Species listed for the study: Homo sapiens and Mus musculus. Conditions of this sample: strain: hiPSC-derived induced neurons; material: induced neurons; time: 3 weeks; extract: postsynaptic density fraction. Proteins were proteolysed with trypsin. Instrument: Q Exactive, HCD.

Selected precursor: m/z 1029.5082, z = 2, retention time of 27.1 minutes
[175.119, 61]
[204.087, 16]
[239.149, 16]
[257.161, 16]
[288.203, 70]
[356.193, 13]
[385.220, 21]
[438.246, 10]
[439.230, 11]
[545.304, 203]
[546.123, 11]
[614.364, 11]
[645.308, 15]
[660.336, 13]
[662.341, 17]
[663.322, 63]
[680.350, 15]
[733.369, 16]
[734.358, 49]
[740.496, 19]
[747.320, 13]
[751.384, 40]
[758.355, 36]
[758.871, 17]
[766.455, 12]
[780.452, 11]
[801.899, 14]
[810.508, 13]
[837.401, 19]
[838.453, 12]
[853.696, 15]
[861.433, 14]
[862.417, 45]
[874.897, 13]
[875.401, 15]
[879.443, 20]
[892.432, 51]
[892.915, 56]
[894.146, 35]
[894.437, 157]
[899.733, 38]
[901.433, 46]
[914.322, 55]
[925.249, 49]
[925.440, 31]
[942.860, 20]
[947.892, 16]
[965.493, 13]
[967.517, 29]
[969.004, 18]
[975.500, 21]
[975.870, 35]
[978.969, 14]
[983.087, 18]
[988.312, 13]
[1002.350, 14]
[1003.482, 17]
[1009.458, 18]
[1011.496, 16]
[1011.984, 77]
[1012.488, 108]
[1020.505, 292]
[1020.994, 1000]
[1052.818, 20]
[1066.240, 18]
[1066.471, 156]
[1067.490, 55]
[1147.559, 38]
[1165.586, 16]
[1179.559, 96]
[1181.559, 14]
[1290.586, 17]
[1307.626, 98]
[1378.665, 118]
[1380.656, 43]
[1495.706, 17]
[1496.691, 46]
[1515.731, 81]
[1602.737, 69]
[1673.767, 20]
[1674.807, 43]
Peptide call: QKQASHAQLGDAYDQEIR
Confidence: very high
Mods: none
Elemental formula: C86H136N28O31
Precursor error: +4.5 ppm
Matched intensity: 77%
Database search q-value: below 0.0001
Peak labels: {"175.119": "y1", "239.149": "b2-H2O", "257.161": "b2", "288.203": "y2", "385.220": "b3", "438.246": "b4-H2O", "439.230": "b4-NH3", "545.304": "y4", "645.308": "y11-H2O²⁺", "660.336": "y5", "662.341": "b6-H2O", "663.322": "b6-NH3", "680.350": "b6", "733.369": "b7-H2O", "734.358": "b7-NH3", "751.384": "b7", "758.355": "y13²⁺", "837.401": "y15²⁺", "861.433": "b8-H2O", "862.417": "b8-NH3", "879.443": "b8", "892.432": "y16-H2O²⁺", "892.915": "y16-NH3²⁺", "894.437": "y7", "901.433": "y16²⁺", "965.493": "y17²⁺", "975.500": "b9-NH3", "1009.458": "y8", "1020.505": "precursor-H2O²⁺", "1020.994": "precursor-NH3²⁺", "1066.471": "y9", "1147.559": "b11-NH3", "1179.559": "y10", "1290.586": "y11-NH3", "1307.626": "y11", "1378.665": "y12", "1380.656": "b13-H2O", "1495.706": "b14-H2O", "1496.691": "b14-NH3", "1515.731": "y13", "1602.737": "y14", "1673.767": "y15"}